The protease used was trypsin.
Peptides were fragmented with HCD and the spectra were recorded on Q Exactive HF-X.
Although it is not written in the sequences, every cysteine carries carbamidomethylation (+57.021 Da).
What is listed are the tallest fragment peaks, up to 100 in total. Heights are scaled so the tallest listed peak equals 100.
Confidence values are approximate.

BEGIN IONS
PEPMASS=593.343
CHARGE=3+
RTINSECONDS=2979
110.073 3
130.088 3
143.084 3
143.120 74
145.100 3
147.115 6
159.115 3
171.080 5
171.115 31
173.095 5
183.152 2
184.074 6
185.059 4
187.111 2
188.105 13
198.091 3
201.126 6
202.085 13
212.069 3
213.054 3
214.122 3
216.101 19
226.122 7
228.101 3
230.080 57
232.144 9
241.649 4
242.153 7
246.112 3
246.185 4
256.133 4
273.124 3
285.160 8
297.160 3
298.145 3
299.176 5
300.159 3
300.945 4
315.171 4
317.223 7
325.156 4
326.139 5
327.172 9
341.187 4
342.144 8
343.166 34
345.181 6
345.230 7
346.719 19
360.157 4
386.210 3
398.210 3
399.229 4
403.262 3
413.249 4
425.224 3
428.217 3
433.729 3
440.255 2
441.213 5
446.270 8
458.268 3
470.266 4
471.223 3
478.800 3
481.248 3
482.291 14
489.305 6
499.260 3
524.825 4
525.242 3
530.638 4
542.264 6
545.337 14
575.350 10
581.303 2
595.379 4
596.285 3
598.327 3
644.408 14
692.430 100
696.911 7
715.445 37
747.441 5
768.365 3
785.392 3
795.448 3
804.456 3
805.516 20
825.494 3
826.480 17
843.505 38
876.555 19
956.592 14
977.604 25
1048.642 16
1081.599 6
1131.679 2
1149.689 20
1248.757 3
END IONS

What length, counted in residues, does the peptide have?
The peptide is 18 residues long.

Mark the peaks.
232.144 is y2, 345.230 is y3, 482.291 is y4, 241.649 is y4^2+, 595.379 is y5, 692.430 is y6, 346.719 is y6^2+, 805.516 is y7, 403.262 is y7^2+, 876.555 is y8, 977.604 is y9, 489.305 is y9^2+, 1048.642 is y10, 524.825 is y10^2+, 1149.689 is y11, 575.350 is y11^2+, 1248.757 is y12, 696.911 is y14^2+, 747.441 is y15^2+, 804.456 is y16^2+, 171.115 is b2, 285.160 is b3, 386.210 is b4, 1131.679 is y11-18, 795.448 is y16-18^2+, 425.224 is b5-18, 143.120 is a2, 145.100 is int(TA-28), 159.115 is int(SV-28), 173.095 is int(TA), 187.111 is int(SV), 188.105 is int(NT-28), 198.091 is int(NT-18), 201.126 is int(VT), 214.122 is int(VN), 216.101 is int(NT), 228.101 is int(TGS-18), 246.112 is int(TGS), 273.124 is int(NTG), 297.160 is int(VNT-18), 315.171 is int(VNT), 345.181 is int(TGSV), 360.157 is int(NTGS), 110.073 is imm(H)

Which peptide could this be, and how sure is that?
AVNTGSVTATALPIHIGR
Estimated confidence: 99%

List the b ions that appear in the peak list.
b2, b3 and b4.